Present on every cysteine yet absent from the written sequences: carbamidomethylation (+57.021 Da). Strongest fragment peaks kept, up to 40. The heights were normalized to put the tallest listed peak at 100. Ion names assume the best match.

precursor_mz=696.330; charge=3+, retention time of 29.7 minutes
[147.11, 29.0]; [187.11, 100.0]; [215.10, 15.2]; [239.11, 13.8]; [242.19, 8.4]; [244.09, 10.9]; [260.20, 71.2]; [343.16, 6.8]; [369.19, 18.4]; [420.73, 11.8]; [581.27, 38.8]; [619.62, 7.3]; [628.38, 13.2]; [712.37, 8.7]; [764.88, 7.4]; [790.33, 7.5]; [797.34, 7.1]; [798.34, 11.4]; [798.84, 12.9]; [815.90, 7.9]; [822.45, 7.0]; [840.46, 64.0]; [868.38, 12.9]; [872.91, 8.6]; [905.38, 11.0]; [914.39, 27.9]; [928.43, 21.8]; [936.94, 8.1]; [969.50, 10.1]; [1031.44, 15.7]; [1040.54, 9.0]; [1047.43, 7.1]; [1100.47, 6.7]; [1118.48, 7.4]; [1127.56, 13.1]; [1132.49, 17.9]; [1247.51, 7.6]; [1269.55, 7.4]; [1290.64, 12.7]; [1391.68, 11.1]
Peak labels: y1 = 147.11, a2 = 187.11, b2 = 215.10, int. TH = 239.11, y2-H2O = 242.19, int. QD = 244.09, y2 = 260.20, b3 = 343.16, int. PDR = 369.19, y7²⁺ = 420.73, int. PDRPD = 581.27, y5 = 628.38, y13²⁺ = 764.88, b7 = 797.34, y7-H2O = 822.45, y7 = 840.46, y15²⁺ = 872.91, b16-H2O²⁺ = 905.38, b16²⁺ = 914.39, y16-NH3²⁺ = 928.43, y16²⁺ = 936.94, y8 = 969.50, y9 = 1040.54, b9 = 1047.43, b10-H2O = 1100.47, b10 = 1118.48, y10 = 1127.56, y11 = 1290.64, y12 = 1391.68
Possible peptides:
1. DVQDTHTYSAEPDRPDIK | 0.99
Formula: C88H135N25O34 | Calculated mass: 2085.9603 Da | Intensity explained: 83% | Bond coverage: 12 of 17 | Neutral mass: 2085.968 Da | Order taken from the database: D1-V2, D4-T5, P12-D13, R14-D16

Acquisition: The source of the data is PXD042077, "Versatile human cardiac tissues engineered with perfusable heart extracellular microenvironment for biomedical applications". The sample was prepared from Sus scrofa domesticus. Recorded for this sample: material: decellularized heart extracellular matrix hydrogel. Proteins were proteolysed with trypsin. Instrument: Q Exactive HF; fragmentation: HCD.